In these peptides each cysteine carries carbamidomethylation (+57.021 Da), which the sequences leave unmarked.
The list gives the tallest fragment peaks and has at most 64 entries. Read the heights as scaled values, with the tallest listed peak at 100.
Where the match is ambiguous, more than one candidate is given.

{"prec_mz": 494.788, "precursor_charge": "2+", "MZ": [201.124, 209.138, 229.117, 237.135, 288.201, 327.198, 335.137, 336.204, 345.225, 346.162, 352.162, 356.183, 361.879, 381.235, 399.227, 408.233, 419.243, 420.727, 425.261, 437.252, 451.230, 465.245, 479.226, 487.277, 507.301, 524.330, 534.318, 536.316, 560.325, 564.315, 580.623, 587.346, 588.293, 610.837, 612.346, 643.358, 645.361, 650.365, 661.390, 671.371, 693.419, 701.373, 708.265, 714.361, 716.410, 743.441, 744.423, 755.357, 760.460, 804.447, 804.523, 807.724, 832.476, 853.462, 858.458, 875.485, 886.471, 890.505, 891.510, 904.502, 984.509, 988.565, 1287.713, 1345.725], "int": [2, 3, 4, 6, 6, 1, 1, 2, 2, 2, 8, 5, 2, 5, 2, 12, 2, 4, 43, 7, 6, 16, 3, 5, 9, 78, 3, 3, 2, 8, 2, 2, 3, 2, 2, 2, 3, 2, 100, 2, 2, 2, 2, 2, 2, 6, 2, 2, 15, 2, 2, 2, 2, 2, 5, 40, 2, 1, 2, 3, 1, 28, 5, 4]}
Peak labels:
a2: 201.124
internal VH-CO: 209.138
b2: 229.117
internal VH: 237.135
y2: 288.201
internal VHV: 336.204
internal DVH: 352.162
y3-NH3: 408.233
y3: 425.261
a4: 437.252
internal DVHV: 451.230
b4: 465.245
internal HVHL: 487.277
y4-NH3: 507.301
y4: 524.330
a5: 536.316
b5: 564.315
y5: 661.390
b6: 701.373
y6-NH3: 743.441
y6: 760.460
y7-NH3: 858.458
y7: 875.485
prec: 988.565
Leading candidate: IDVHVHLR, probability 0.99
PTMs: none
Share of listed intensity explained: 82%
Bond coverage: 6 of 7
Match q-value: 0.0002
Organism: Mus musculus
Order not shown by the fragments: L7-R8

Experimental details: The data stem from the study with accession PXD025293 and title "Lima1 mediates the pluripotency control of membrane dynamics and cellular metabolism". The analysed material came from Mus musculus. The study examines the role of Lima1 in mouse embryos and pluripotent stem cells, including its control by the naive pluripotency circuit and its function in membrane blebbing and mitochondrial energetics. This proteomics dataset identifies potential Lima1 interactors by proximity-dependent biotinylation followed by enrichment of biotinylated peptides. Sample details: treatment: proximity-dependent biotinylation of Lima1 interactors; extract: anti-biotin antibody enrichment of biotinylated peptides. Proteolytic enzyme: trypsin. The peptides were measured on timsTOF Pro. The peak lists were processed by MaxQuant, which moves fragments of known charge to their 1+ m/z.